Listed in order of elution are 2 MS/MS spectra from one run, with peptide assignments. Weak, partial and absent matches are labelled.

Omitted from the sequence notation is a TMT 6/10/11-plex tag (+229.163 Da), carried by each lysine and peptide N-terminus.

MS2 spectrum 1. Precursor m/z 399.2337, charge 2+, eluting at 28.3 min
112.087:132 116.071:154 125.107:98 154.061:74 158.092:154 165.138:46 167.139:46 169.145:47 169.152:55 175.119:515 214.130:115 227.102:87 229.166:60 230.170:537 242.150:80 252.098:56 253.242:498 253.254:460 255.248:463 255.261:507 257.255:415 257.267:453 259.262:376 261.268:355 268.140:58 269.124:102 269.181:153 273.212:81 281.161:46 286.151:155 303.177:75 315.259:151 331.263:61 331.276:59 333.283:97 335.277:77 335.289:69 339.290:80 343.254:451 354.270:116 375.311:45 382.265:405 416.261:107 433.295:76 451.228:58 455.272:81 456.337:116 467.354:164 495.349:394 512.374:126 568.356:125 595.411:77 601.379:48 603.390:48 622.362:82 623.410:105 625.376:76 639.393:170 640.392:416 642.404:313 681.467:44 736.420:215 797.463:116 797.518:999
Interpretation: unidentified

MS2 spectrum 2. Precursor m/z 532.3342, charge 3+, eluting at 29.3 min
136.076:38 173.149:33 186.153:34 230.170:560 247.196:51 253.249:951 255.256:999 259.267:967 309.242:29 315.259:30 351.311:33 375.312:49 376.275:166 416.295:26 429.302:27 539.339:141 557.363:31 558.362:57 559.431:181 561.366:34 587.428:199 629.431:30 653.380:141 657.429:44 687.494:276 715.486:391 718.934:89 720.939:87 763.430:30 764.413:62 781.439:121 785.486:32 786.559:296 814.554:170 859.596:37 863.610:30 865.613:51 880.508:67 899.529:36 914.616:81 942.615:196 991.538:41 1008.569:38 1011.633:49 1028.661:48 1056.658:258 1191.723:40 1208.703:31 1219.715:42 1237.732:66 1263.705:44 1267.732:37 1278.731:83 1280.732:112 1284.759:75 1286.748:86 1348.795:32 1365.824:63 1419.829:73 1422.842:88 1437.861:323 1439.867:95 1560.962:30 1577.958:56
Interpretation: KLNANGYK (40%); or KLNAGNYK (5%)
Ion assignments, taking the likeliest candidate:
136.076 38 Y immonium
173.149 33 n/a
186.153 34 n/a
230.170 560 cleaved tag
247.196 51 n/a
253.249 951 n/a
255.256 999 n/a
259.267 967 n/a
309.242 29 n/a
315.259 30 n/a
351.311 33 n/a
375.312 49 n/a
376.275 166 y1
416.295 26 n/a
429.302 27 n/a
539.339 141 y2
557.363 31 n/a
558.362 57 n/a
559.431 181 a1
561.366 34 n/a
587.428 199 b1
629.431 30 n/a
653.380 141 n/a
657.429 44 n/a
687.494 276 n/a
715.486 391 n/a
718.934 89 n/a
720.939 87 n/a
763.430 30 n/a
764.413 62 y5-NH3
781.439 121 y5
785.486 32 n/a
786.559 296 a3
814.554 170 b3
859.596 37 n/a
863.610 30 n/a
865.613 51 n/a
880.508 67 n/a
899.529 36 n/a
914.616 81 n/a
942.615 196 n/a
991.538 41 y7-NH3
1008.569 38 y7
1011.633 49 n/a
1028.661 48 a6
1056.658 258 b6
1191.723 40 a7
1208.703 31 n/a
1219.715 42 b7
1237.732 66 n/a
1263.705 44 n/a
1267.732 37 n/a
1278.731 83 n/a
1280.732 112 n/a
1284.759 75 n/a
1286.748 86 n/a
1348.795 32 n/a
1365.824 63 n/a
1419.829 73 n/a
1422.842 88 n/a
1437.861 323 n/a
1439.867 95 n/a
1560.962 30 n/a
1577.958 56 n/a

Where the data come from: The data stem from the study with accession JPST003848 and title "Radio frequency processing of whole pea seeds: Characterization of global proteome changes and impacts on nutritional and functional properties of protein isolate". The sample analysed here came from Lathyrus oleraceus subsp. oleraceus. Sample details: material: seed protein isolate. Proteins were subjected to digestion with trypsin. What were the spectra measured on? Q Exactive.